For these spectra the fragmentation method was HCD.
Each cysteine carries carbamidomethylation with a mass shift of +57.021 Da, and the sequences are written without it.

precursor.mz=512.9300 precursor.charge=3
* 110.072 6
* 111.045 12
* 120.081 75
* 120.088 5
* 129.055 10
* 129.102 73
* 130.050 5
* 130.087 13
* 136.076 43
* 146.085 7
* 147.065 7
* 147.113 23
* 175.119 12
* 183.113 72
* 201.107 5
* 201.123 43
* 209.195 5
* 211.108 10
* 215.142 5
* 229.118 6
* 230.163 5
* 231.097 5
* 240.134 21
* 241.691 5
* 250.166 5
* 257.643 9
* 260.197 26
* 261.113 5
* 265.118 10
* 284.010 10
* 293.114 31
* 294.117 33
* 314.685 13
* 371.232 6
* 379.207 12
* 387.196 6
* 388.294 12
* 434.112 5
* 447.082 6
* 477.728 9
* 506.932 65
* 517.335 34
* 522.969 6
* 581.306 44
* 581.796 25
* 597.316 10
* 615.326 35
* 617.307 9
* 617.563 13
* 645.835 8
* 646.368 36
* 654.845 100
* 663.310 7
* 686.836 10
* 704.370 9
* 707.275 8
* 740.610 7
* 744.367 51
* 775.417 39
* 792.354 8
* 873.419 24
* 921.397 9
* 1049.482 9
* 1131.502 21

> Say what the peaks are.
{"y1": 147.113, "y2": 260.197, "y3": 388.294, "y4": 517.335, "y5": 646.368, "y6": 775.417, "y9++": 581.306, "y10++": 654.845, "y11++": 704.370, "b2": 229.118, "y1-H2O": 129.102, "y1-NH3": 130.087, "y4-H2O++": 250.166, "y5-H2O++": 314.685, "y6-H2O++": 379.207, "y10-H2O++": 645.835, "b2-H2O": 211.108, "b4-H2O++": 257.643, "b5-H2O": 615.326, "b6-H2O": 744.367, "b7-H2O": 873.419, "b9-H2O": 1131.502, "b11-H2O++": 686.836, "a2": 201.123, "p-H2O+++": 506.932, "int TE": 231.097, "int EKI": 371.232, "int RTE": 387.196, "F immonium": 120.081}

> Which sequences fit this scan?
1. EVFRTEEEEKIK: probable, 90%

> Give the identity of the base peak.
The signal at m/z 654.845 is annotated y10++: the last 10 residues (FRTEEEEKIK), charge 2+.

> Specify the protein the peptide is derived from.
Ubiquitin carboxyl-terminal hydrolase isozyme L3 (UCHL3, P15374), residues 63 to 74.

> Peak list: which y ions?
y1, y2, y3, y4, y5, y6, y9, y10 and y11.